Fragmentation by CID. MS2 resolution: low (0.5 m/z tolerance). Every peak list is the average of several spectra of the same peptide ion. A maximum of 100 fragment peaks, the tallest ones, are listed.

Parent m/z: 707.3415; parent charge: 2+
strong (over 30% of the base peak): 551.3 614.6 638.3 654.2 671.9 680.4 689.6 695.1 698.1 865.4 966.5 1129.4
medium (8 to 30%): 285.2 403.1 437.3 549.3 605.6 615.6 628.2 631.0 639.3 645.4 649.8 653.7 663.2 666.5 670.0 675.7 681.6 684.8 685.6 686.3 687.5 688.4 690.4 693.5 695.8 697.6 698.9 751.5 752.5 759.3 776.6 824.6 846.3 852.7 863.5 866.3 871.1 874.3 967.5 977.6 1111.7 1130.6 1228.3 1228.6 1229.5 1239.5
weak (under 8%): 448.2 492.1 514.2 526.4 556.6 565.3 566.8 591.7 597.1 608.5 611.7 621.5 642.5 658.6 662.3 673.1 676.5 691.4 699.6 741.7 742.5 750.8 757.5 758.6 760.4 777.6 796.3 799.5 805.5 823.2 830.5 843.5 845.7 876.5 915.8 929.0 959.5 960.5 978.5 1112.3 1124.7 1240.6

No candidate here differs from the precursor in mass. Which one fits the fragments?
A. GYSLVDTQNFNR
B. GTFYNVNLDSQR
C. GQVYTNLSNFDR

GQVYTNLSNFDR, option C.

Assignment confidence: 0.99
Ions assigned: 698.1 -> precursor-H2O²⁺; 638.3 -> y5; 1129.4 -> y9; 966.5 -> y8; 865.4 -> y7; 551.3 -> y4; 1228.6 -> y10; 759.3 -> b7-NH3; 751.5 -> y6; 863.5 -> b8; 437.3 -> y3; 1130.6 -> y9 iso1; 967.5 -> y8 iso1; 645.4 -> b6-H2O; 549.3 -> b5; 663.2 -> b6; 866.3 -> y7 iso1; 1229.5 -> y10 iso1; 639.3 -> y5 iso1; 1239.5 -> b11; 752.5 -> y6 iso1; 977.6 -> b9; 285.2 -> b3; 978.5 -> b9 iso1; 760.4 -> b7-NH3 iso1; 960.5 -> b9-NH3; 959.5 -> b9-H2O; 1124.7 -> b10; 448.2 -> b4; 565.3 -> y9²⁺; 1240.6 -> b11 iso1